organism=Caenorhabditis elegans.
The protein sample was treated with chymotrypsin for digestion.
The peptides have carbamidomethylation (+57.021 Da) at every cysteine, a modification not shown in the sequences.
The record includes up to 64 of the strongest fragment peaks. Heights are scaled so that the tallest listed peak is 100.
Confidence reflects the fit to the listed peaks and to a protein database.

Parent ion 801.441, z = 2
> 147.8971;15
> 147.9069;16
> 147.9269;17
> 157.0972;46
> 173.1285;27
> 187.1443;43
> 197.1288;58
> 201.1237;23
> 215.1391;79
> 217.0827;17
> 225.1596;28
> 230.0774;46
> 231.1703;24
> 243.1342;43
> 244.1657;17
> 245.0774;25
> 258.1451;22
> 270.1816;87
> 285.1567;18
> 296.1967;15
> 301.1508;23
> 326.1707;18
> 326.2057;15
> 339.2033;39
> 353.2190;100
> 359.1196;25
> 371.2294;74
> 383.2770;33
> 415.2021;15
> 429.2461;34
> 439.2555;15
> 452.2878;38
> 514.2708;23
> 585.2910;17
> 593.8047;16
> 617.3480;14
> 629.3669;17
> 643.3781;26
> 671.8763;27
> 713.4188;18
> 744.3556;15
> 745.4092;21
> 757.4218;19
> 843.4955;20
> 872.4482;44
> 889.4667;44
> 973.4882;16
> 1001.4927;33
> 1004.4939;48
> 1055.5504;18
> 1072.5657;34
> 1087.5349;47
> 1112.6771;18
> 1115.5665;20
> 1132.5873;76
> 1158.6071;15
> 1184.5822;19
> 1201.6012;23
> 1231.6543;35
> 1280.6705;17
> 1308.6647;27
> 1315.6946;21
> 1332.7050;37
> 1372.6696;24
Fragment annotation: 889.4667 -> y8; 1004.4939 -> y9; 1132.5873 -> y10; 1231.6543 -> y11; 1332.7050 -> y12; 157.0972 -> b2; 270.1816 -> b3; 371.2294 -> b4; 713.4188 -> b7; 1112.6771 -> b11; 243.1342 -> y2-H2O; 585.2910 -> y5-H2O; 1115.5665 -> y10-NH3; 353.2190 -> b4-H2O; 452.2878 -> b5-H2O; 301.1508 -> int. KDG; 359.1196 -> int. NDE; 429.2461 -> int. KDGK
Best match: GVITVKDGKTLNDEL (99%)
Molecular formula: C69H120N18O25 | Theoretical neutral mass: 1600.8672 Da | Cleavages seen: 7 of 14 | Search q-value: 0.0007 | Order not fixed by the main ion series: G1-V2, G8-L11, N12-L15